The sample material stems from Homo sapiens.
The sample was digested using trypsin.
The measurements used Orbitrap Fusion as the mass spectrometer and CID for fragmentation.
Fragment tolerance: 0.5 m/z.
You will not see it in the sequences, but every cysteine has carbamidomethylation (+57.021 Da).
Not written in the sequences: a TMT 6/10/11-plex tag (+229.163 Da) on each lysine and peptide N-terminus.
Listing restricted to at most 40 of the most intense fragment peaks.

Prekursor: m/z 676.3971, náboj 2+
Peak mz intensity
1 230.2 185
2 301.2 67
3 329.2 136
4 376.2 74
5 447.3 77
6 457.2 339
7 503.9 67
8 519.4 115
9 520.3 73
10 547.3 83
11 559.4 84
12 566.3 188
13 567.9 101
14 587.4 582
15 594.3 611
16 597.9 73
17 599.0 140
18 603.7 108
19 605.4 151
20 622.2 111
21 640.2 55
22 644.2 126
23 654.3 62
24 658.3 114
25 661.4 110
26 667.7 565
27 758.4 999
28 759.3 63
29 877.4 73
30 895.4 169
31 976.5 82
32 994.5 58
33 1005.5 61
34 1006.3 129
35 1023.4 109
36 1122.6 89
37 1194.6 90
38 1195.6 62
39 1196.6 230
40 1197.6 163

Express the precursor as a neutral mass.
Using (m/z − 1.00728) × 2, the mass is 1350.780 Da.

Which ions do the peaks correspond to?
758.4 y5, 594.3 b3, 667.7 p-H2O++, 457.2 b2, 566.3 a3, 895.4 y6, 329.2 b1, 644.2 y4-NH3, 661.4 y4, 1023.4 y7, 547.3 y3, 976.5 b7, 376.2 y1, 877.4 y6-H2O, 301.2 a1, 759.3 y5 iso1, 1005.5 y7-H2O

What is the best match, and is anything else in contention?
VQHPNGNK
How sure: confident, 99%

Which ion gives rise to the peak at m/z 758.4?
Ion y5 is the peak at m/z 758.4: the last 5 residues (PNGNK), charge 1+.

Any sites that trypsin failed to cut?
It has none.